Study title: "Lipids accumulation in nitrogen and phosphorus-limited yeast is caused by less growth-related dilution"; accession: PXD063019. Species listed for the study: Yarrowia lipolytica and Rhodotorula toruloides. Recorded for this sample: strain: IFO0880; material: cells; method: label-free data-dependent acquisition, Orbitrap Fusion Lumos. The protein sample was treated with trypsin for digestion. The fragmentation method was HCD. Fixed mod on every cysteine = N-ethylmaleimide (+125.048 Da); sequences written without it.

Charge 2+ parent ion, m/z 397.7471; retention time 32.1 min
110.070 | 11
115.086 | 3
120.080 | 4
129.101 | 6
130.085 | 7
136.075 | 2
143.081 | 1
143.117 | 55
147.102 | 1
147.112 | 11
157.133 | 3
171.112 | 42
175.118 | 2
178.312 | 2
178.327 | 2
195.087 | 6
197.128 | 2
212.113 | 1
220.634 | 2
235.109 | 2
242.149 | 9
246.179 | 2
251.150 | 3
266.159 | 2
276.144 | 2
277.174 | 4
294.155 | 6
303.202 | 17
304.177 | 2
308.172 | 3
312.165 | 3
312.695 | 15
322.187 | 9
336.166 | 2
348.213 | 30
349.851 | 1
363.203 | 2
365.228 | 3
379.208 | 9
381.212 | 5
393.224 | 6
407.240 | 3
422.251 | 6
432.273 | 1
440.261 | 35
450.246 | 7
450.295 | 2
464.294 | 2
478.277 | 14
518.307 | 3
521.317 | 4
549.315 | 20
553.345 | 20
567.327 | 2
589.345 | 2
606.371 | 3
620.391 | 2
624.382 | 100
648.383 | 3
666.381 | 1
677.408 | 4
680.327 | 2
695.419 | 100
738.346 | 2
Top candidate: VAALHGVK - very high, 99%
Modified residues: none | Molecular formula: C36H63N11O9 | Calculated mass: 793.4810 Da | Precursor error: -1.7 ppm | Matched intensity: 86% | Observed mass: 793.480 Da
Matched peaks: 695.419 -> y7; 624.382 -> y6; 143.117 -> a2; 171.112 -> b2; 440.261 -> y4; 348.213 -> y7²⁺; 549.315 -> b6; 553.345 -> y5; 303.202 -> y3; 312.695 -> y6²⁺; 147.112 -> y1; 110.070 -> H immonium; 379.208 -> int(ALHG); 242.149 -> b3; 322.187 -> int(ALH); 130.085 -> y1-NH3; 393.224 -> int(AALH); 294.155 -> int(HGV); 422.251 -> y4-H2O; 195.087 -> int(HG); 129.101 -> y1-H2O; 521.317 -> a6; 277.174 -> y5²⁺; 648.383 -> b7; 115.086 -> int(AA-CO); 407.240 -> int(LHGV); 251.150 -> int(LH); 308.172 -> int(LHG); 620.391 -> a7; 246.179 -> y2; 266.159 -> b6-H2O²⁺; 220.634 -> y4²⁺; 143.081 -> int(AA)